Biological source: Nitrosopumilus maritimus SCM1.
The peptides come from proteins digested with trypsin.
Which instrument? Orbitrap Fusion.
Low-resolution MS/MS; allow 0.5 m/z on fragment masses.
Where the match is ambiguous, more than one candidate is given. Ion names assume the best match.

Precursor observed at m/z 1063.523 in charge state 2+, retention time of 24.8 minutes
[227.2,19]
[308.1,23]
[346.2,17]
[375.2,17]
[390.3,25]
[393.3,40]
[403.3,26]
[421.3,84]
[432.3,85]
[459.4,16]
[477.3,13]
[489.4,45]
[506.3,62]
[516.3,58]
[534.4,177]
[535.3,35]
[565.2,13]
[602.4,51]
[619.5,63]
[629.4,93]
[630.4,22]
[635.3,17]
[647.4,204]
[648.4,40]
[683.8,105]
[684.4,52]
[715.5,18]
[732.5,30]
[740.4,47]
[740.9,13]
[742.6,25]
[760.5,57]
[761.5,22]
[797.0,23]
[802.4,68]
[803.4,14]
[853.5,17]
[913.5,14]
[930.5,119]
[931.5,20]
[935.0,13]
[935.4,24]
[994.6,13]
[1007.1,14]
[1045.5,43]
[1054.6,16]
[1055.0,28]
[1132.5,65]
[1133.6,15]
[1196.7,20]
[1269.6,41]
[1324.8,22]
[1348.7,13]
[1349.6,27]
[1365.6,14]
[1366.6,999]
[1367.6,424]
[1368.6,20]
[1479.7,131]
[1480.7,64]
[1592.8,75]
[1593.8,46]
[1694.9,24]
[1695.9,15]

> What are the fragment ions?
432.3 (y3 +PC[Carbamidomethyl]R), 802.4 (y7), 930.5 (y8 +Q), 1045.5 (y9 +D), 1132.5 (y10 +S), 1269.6 (y11 +H), 1366.6 (y12 +P), 683.8 (y12^2), 1479.7 (y13 +L), 740.4 (y13^2), 1592.8 (y14 +L), 797.0 (y14^2), 421.3 (b4), 534.4 (b5 +I), 647.4 (b6 +L), 760.5 (b7 +L), 994.6 (b9 +PH), 1196.7 (b11 +SD), 1324.8 (b12 +Q), 1694.9 (b16), 1349.6 (y12-17), 403.3 (b4-18), 516.3 (b5-18), 629.4 (b6-18), 742.6 (b7-18), 393.3 (a4), 506.3 (a5), 619.5 (a6), 732.5 (a7), 535.3 (b5 iso1), 648.4 (b6 iso1), 761.5 (b7 iso1), 803.4 (y7 iso1), 931.5 (y8 iso1), 1133.6 (y10 iso1), 1367.6 (y12 iso1), 1480.7 (y13 iso1), 1593.8 (y14 iso1), 1695.9 (b16 iso1)

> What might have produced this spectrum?
* IGSYILLPHSDQPSGEPC[Carbamidomethyl]R (prob. 0.99)